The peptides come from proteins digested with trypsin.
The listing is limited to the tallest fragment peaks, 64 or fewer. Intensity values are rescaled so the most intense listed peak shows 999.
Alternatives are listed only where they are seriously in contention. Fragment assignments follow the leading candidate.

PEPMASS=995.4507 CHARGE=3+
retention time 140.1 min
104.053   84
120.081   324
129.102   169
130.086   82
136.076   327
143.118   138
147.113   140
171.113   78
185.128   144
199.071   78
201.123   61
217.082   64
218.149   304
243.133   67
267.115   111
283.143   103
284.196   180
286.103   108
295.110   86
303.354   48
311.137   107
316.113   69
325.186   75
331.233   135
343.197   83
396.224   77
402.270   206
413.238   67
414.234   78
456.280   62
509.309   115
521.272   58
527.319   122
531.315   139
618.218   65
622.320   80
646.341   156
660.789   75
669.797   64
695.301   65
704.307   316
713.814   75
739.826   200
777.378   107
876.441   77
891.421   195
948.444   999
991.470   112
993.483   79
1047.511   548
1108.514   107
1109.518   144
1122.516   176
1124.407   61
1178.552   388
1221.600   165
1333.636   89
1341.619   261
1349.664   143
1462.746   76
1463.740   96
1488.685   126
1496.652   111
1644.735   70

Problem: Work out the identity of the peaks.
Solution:
- 147.113: y1 +K
- 218.149: y2 +A
- 331.233: y3 +I
- 402.270: y4 +A
- 531.315: y5 +E
- 646.341: y6 +D
- 777.378: y7 +M
- 891.421: y8 +N
- 948.444: y9 +G
- 1047.511: y10 +V
- 1178.552: y11 +M
- 1341.619: y12 +Y
- 1488.685: y13 +F
- 171.113: b2 +GL
- 284.196: b3 +I
- 413.238: b4 +E
- 876.441: b8
- 991.470: b9 +D
- 1496.652: b14
- 129.102: y1-H2O
- 130.086: y1-NH3
- 201.123: y2-NH3
- 704.307: b13-H2O 2+
- 739.826: b14-H2O 2+
- 143.118: a2
- 185.128: AI internal
- 199.071: SE-H2O internal
- 217.082: SE internal
- 243.133: IE internal
- 267.115: YM-CO internal
- 283.143: FY-CO internal
- 295.110: YM internal
- 311.137: FY internal
- 316.113: DEA internal
- 104.053: M immonium
- 120.081: F immonium
- 136.076: Y immonium

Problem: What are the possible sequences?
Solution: GLIEGKYDDM(ox)SEAAFYMVGNMDEAIAK, secure, 99%